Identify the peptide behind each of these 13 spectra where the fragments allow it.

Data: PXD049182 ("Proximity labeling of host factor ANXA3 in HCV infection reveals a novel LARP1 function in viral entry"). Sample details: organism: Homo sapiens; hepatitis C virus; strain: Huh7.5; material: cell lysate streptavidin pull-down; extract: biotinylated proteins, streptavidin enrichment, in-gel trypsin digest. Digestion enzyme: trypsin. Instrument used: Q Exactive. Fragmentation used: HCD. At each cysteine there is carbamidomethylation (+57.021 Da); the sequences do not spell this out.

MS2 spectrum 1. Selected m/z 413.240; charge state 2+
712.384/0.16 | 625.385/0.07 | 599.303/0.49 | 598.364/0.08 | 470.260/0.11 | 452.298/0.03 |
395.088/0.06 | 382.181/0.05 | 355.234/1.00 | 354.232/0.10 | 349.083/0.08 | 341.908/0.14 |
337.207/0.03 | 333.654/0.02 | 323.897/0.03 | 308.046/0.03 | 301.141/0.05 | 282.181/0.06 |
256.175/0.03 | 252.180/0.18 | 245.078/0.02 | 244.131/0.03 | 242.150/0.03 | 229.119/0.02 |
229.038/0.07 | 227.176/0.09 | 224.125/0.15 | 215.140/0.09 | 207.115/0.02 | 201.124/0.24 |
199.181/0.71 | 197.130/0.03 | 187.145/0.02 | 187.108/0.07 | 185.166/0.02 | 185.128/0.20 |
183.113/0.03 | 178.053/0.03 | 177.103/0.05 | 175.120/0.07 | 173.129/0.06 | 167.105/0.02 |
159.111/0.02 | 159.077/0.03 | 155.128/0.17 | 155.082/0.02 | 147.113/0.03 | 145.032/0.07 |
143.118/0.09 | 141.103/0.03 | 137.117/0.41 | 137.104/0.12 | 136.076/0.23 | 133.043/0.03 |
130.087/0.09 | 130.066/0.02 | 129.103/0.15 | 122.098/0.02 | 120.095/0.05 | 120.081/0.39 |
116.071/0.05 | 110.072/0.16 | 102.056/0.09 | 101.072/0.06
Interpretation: LLEVEGR[Label:13C(6)15N(4)], 98%
Chemical formula: C29[13C]6H62N6[15N]4O12
Matched intensity: 26%
Backbone bonds with an ion: 5 of 6
From protein: TMF-regulated nuclear protein 1 (TRNP1, Q6NT89)
Peak assignments:
m/z 199.181: a2
m/z 599.303: y5
m/z 185.128: y1
m/z 712.384: y6
m/z 470.260: y4
m/z 227.176: b2
m/z 102.056: imm(E)
m/z 242.150: y2

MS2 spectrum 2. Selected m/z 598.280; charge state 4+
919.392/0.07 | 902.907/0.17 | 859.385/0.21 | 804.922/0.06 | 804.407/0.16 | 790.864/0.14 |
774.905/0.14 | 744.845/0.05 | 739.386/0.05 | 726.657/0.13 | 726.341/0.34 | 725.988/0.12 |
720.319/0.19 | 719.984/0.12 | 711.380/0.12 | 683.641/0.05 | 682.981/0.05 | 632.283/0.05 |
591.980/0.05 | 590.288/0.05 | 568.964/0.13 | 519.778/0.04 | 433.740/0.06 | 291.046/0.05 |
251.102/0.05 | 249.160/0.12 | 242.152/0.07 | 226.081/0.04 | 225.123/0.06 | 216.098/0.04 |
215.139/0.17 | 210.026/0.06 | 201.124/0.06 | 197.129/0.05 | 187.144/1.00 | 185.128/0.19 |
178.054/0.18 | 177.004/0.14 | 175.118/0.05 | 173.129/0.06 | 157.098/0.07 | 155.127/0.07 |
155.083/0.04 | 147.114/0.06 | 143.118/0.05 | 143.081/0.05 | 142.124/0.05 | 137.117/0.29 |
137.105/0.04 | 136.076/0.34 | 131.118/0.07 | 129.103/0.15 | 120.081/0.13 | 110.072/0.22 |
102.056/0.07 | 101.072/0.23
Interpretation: TLENQSHETLER[Label:13C(6)15N(4)]ENQECPR[Label:13C(6)15N(4)], 85%; alternatively something unlisted, 15%
Chemical formula: C82[13C]12H152N24[15N]8O38S
Matched intensity: 43%
Backbone bonds with an ion: 7 of 18
From protein: Nestin (NES, P48681)
Peak assignments:
m/z 187.144: a2
m/z 726.341: y11 2+
m/z 101.072: imm(Q)
m/z 110.072: imm(H)
m/z 859.385: y13 2+
m/z 185.128: y1
m/z 902.907: y14 2+
m/z 215.139: b2
m/z 790.864: y12 2+
m/z 725.988: y17 3+
m/z 102.056: imm(E)
m/z 197.129: b2-H2O
m/z 682.981: y16 3+

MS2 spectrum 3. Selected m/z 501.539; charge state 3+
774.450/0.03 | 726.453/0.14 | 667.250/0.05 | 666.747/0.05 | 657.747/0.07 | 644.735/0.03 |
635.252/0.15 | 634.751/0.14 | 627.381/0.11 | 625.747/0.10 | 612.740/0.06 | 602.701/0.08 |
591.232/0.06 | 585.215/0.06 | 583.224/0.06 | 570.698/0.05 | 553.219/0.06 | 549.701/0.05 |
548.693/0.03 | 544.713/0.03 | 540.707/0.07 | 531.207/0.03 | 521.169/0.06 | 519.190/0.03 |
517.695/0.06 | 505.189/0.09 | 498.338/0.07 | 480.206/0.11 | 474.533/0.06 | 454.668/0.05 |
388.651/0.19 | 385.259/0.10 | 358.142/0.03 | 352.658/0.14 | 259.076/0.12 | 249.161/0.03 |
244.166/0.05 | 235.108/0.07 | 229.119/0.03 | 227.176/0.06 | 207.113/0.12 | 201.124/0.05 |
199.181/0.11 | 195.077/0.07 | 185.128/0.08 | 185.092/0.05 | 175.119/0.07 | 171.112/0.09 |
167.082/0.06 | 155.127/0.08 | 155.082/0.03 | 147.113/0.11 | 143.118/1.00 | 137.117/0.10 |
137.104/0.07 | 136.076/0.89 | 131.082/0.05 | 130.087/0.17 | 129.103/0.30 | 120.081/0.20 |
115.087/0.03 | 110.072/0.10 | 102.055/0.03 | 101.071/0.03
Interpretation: no peptide assigned

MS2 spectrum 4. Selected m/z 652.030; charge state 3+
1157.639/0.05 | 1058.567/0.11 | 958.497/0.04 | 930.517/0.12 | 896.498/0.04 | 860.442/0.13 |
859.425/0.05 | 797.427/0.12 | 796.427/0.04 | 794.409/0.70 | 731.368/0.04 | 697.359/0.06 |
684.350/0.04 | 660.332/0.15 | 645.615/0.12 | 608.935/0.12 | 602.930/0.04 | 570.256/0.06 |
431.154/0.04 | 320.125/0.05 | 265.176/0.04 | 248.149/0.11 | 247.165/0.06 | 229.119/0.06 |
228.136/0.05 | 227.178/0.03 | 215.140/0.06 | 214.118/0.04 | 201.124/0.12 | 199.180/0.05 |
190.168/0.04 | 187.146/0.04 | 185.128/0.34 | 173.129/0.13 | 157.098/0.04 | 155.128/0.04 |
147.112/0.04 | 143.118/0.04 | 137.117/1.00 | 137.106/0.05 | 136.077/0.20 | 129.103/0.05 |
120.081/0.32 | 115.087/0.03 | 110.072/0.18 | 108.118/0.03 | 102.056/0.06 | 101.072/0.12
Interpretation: K[Label:13C(6)15N(2)]VEGFDLVQK[Label:13C(6)15N(2)]PSYYVR[Label:13C(6)15N(4)], 90%
Chemical formula: C72[13C]18H138N14[15N]8O25
Matched intensity: 42%
Backbone bonds with an ion: 7 of 15
From protein: Perilipin-2 (PLIN2, Q99541)
Peak assignments:
m/z 794.409: y6
m/z 185.128: y1
m/z 120.081: imm(F)
m/z 136.077: imm(Y)
m/z 797.427: b7
m/z 101.072: imm(Q)
m/z 930.517: y7
m/z 1058.567: y8
m/z 697.359: y5
m/z 102.056: imm(E)
m/z 1157.639: y9
m/z 320.125: internal-GFD
m/z 684.350: b6
m/z 896.498: b8

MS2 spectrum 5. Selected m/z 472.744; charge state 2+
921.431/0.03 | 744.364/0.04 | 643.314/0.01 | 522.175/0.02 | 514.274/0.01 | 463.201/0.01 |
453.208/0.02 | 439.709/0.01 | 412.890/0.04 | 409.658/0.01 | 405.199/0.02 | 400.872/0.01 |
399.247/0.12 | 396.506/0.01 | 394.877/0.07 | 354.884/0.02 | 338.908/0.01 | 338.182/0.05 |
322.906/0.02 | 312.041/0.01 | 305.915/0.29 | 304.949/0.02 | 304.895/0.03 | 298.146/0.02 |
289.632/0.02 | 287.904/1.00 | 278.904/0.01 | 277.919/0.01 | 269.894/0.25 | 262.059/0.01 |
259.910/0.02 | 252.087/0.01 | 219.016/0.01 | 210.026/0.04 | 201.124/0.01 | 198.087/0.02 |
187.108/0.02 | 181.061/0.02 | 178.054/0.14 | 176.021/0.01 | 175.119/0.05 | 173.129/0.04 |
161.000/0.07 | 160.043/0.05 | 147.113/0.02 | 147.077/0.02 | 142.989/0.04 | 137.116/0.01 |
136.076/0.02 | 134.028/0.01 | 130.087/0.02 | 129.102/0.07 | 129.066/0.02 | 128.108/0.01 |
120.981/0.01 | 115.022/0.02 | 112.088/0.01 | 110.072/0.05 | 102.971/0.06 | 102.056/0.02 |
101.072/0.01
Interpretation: TVTEDFPK[Label:13C(6)15N(2)], 60%; alternatively something unlisted, 40%
Peak assignments:
m/z 399.247: y3
m/z 173.129: a2
m/z 744.364: y6
m/z 102.056: imm(E)
m/z 643.314: y5
m/z 201.124: b2
m/z 514.274: y4
m/z 137.116: y1-H2O

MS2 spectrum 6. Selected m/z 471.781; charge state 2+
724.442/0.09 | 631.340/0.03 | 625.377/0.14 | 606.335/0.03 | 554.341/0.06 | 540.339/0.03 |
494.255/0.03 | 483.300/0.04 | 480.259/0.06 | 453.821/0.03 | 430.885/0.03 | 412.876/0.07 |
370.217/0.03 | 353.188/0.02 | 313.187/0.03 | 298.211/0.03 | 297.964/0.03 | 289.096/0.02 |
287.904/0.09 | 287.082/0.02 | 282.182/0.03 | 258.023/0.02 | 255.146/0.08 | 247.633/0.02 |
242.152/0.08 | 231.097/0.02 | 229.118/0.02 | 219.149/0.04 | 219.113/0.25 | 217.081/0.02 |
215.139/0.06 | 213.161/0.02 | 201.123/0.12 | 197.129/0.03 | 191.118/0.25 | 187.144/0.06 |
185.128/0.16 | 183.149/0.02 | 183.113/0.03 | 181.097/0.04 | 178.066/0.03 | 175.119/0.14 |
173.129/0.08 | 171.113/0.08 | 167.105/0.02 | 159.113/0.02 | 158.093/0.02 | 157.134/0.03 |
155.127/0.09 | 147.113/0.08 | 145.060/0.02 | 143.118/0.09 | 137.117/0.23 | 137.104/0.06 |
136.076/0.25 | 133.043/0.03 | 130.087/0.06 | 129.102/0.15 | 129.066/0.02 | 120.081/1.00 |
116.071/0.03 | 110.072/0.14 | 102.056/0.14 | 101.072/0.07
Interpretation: FAVAALQSK[Label:13C(6)15N(2)], 99%
Chemical formula: C37[13C]6H71N9[15N]2O12
Matched intensity: 53%
Backbone bonds with an ion: 6 of 8
From protein: ORC ubiquitin ligase 1 (OBI1, Q5W0B1)
Peak assignments:
m/z 120.081: imm(F)
m/z 191.118: a2
m/z 219.113: b2
m/z 137.117: y1-H2O
m/z 185.128: internal-AL
m/z 625.377: y6
m/z 724.442: y7
m/z 143.118: internal-AV-CO
m/z 155.127: y1
m/z 242.152: y4 2+
m/z 171.113: internal-AV
m/z 101.072: imm(Q)
m/z 554.341: y5
m/z 483.300: y4
m/z 157.134: internal-AL-CO
m/z 313.187: y6 2+
m/z 370.217: y3
m/z 353.188: y3-NH3

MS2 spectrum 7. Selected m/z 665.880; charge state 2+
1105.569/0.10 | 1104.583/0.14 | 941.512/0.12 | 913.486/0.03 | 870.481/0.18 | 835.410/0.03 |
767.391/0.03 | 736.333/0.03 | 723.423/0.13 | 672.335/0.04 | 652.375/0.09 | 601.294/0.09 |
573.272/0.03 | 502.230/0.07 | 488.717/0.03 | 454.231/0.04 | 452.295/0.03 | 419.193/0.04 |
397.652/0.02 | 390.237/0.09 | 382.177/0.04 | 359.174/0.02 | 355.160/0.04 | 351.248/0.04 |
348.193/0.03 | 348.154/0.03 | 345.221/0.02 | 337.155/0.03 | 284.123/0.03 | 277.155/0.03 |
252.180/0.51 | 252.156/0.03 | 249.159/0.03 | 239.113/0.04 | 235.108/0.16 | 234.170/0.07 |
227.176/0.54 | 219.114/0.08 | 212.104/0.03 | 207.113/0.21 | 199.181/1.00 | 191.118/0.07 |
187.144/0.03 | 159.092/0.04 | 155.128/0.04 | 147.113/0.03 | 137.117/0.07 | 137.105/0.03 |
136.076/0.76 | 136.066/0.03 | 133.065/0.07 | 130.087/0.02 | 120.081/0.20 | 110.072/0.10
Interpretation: LLYAFAEATVPK[Label:13C(6)15N(2)], 99%
Chemical formula: C58[13C]6H99N11[15N]2O17
Matched intensity: 78%
Backbone bonds with an ion: 8 of 11
From protein: Propionyl-CoA carboxylase beta chain, mitochondrial (PCCB, P05166)
Peak assignments:
m/z 199.181: a2
m/z 136.076: imm(Y)
m/z 227.176: b2
m/z 252.180: y2
m/z 207.113: internal-YA-CO
m/z 120.081: imm(F)
m/z 870.481: y8
m/z 235.108: internal-YA
m/z 1104.583: y10
m/z 941.512: y9
m/z 652.375: y6
m/z 390.237: b3
m/z 219.114: internal-AF
m/z 137.117: y1-H2O
m/z 234.170: y2-H2O
m/z 191.118: internal-AF-CO
m/z 155.128: y1
m/z 419.193: internal-AFAE
m/z 382.177: internal-YAF
m/z 351.248: y3
m/z 348.193: internal-LYA
m/z 249.159: internal-LY-CO
m/z 277.155: internal-LY
m/z 348.154: internal-FAE
m/z 452.295: y4

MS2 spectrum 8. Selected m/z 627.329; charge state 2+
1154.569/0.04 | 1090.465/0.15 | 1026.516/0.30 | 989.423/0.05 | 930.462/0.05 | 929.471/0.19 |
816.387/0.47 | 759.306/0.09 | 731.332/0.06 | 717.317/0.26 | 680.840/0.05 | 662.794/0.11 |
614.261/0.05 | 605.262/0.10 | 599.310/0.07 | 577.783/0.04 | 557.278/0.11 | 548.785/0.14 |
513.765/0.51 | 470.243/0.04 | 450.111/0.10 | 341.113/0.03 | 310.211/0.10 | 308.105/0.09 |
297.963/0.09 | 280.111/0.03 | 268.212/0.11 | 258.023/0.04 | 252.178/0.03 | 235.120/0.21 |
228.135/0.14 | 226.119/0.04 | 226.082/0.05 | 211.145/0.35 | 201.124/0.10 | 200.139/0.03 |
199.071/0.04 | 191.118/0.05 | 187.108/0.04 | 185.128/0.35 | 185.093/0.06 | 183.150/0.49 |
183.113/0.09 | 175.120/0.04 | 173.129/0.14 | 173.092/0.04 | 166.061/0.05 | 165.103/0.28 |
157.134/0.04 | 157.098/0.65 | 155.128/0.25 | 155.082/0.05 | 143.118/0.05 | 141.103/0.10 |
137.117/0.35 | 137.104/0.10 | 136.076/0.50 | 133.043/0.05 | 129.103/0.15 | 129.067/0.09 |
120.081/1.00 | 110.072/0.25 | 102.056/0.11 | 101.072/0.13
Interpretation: VGAPLVCCEIK[Label:13C(6)15N(2)], 99%
Chemical formula: C47[13C]6H92N12[15N]2O16S2
Matched intensity: 39%
Backbone bonds with an ion: 7 of 10
From protein: Fatty acid CoA ligase Acsl3 (ACSL3, O95573)
Peak assignments:
m/z 157.098: b2
m/z 513.765: y8 2+
m/z 816.387: y6
m/z 137.117: y1-H2O
m/z 1026.516: y8
m/z 717.317: y5
m/z 155.128: y1
m/z 929.471: y7
m/z 129.103: a2
m/z 228.135: b3
m/z 268.212: y2
m/z 102.056: imm(E)
m/z 310.211: internal-PLV
m/z 450.111: internal-CCE
m/z 133.043: imm(C(cam))
m/z 226.119: internal-GAP
m/z 470.243: internal-PLVC
m/z 200.139: a3

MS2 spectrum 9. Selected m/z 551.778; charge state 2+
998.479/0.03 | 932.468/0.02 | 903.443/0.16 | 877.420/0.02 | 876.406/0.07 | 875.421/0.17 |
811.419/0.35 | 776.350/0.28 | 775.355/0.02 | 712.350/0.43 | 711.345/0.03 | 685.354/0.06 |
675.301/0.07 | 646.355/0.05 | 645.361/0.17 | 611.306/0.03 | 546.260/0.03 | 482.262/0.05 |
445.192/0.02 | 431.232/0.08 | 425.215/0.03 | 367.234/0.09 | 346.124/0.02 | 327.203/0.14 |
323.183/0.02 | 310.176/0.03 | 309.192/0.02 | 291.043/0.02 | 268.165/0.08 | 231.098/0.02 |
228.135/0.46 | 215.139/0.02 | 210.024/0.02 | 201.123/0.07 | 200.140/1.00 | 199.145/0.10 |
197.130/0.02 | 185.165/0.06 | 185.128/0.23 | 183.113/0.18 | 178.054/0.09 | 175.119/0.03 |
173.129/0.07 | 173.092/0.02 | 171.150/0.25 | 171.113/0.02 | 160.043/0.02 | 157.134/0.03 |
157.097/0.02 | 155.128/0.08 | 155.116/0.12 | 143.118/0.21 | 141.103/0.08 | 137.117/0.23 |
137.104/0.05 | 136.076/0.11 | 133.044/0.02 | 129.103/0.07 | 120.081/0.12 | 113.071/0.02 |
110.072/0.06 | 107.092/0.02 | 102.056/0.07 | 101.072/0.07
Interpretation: NLVTEDVM[Oxidation]R[Label:13C(6)15N(4)], 99%
Chemical formula: C38[13C]6H77N9[15N]4O17S
Matched intensity: 55%
Backbone bonds with an ion: 6 of 8
From protein: Glucose-6-phosphate isomerase (GPI, P06744)
Peak assignments:
m/z 200.140: a2
m/z 228.135: b2
m/z 712.350: y6-CH4SO
m/z 811.419: y7-CH4SO
m/z 776.350: y6
m/z 185.128: y1
m/z 875.421: y7
m/z 327.203: b3
m/z 367.234: y3-CH4SO
m/z 431.232: y3
m/z 268.165: y2-CH4SO
m/z 675.301: y5
m/z 102.056: imm(E)
m/z 482.262: y4-CH4SO
m/z 310.176: b3-NH3
m/z 611.306: y5-CH4SO
m/z 546.260: y4
m/z 445.192: internal-VTED
m/z 309.192: b3-H2O
m/z 346.124: internal-TED

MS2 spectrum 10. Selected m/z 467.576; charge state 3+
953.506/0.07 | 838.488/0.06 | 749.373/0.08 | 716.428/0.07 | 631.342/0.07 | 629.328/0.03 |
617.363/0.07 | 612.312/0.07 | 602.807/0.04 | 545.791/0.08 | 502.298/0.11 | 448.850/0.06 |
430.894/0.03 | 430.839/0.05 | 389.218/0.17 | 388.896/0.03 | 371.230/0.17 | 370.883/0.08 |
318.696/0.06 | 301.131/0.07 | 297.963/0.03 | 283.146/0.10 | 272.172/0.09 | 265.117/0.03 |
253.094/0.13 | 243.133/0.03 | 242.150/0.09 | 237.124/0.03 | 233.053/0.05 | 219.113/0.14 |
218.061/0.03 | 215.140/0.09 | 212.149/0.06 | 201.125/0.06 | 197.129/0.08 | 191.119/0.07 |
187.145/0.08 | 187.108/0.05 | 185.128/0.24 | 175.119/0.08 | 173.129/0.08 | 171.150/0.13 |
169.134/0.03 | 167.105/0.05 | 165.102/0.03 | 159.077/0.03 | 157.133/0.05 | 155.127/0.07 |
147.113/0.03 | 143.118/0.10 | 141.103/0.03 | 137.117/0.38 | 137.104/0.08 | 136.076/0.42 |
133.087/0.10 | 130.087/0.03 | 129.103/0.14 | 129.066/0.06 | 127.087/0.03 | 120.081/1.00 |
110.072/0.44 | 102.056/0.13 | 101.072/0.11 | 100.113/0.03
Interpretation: FYHDAK[Label:13C(6)15N(2)]EIFGR[Label:13C(6)15N(4)], 99%
Chemical formula: C53[13C]12H91N11[15N]6O17
Matched intensity: 50%
Backbone bonds with an ion: 8 of 10
From protein: Spectrin beta chain, non-erythrocytic 1 (SPTBN1, Q01082)
Peak assignments:
m/z 120.081: imm(F)
m/z 110.072: imm(H)
m/z 136.076: imm(Y)
m/z 185.128: y1
m/z 389.218: y3
m/z 253.094: internal-HD
m/z 102.056: imm(E)
m/z 502.298: y4
m/z 283.146: a2
m/z 242.150: y2
m/z 215.140: internal-EI-CO
m/z 545.791: y9 2+
m/z 301.131: internal-YH
m/z 631.342: y5
m/z 953.506: y8
m/z 838.488: y7
m/z 243.133: internal-EI

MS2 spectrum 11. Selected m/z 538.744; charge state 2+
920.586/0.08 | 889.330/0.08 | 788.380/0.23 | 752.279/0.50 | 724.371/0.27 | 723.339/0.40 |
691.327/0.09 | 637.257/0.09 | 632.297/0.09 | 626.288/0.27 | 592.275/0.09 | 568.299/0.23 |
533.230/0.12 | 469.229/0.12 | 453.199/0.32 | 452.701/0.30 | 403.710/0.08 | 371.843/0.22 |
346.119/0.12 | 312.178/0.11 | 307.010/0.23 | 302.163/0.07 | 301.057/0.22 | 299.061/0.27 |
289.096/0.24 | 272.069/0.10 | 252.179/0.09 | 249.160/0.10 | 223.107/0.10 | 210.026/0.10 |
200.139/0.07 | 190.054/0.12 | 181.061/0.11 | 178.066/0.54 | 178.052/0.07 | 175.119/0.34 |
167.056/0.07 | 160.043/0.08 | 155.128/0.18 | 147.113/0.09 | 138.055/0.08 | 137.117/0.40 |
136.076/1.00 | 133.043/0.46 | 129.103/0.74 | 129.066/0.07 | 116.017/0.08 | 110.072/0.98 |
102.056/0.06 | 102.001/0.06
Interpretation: CQGVVCAM[Oxidation]K[Label:13C(6)15N(2)], 85%; alternatively something unlisted, 15%
Chemical formula: C35[13C]6H73N11[15N]2O14S3
Matched intensity: 22%
Backbone bonds with an ion: 6 of 8
From protein: Cold shock domain-containing protein E1 (CSDE1, O75534)
Peak assignments:
m/z 133.043: a1
m/z 137.117: y1-H2O
m/z 289.096: b2
m/z 788.380: y7
m/z 568.299: y5-CH4SO
m/z 155.128: y1
m/z 469.229: y4-CH4SO
m/z 346.119: b3
m/z 533.230: y4
m/z 272.069: b2-NH3
m/z 632.297: y5
m/z 302.163: y2

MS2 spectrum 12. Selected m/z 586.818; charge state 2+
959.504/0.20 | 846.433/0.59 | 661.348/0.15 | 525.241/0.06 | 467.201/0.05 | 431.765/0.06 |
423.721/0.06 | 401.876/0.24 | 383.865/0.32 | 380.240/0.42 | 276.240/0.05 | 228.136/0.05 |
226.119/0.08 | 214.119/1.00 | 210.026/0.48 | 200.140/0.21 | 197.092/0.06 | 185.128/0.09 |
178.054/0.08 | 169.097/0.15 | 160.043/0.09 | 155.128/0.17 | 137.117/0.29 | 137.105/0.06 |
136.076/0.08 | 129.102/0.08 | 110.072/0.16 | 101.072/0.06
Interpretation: VNIGQGSHPQK[Label:13C(6)15N(2)], 99%
Chemical formula: C43[13C]6H81N15[15N]2O16
Matched intensity: 61%
Backbone bonds with an ion: 5 of 10
From protein: Filamin-B (FLNB, O75369)
Peak assignments:
m/z 214.119: b2
m/z 846.433: y8
m/z 380.240: y3
m/z 137.117: y1-H2O
m/z 200.140: internal-NI-CO
m/z 155.128: y1
m/z 110.072: imm(H)
m/z 661.348: y6
m/z 226.119: internal-PQ
m/z 423.721: y8 2+
m/z 101.072: imm(Q)
m/z 197.092: b2-NH3
m/z 228.136: internal-NI

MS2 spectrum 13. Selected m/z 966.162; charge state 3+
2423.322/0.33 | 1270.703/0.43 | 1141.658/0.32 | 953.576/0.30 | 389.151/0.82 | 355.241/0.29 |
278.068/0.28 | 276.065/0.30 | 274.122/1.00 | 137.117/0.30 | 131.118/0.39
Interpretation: ICDFENASK[Label:13C(6)15N(2)]PQSIQESTGSIIEVLSK[Label:13C(6)15N(2)], 60%; alternatively something unlisted, 40%
Peak assignments:
m/z 274.122: b2
m/z 389.151: b3
m/z 1270.703: y12
m/z 1141.658: y11
m/z 953.576: y9
m/z 276.065: internal-CD
m/z 137.117: y1-H2O
m/z 355.241: y3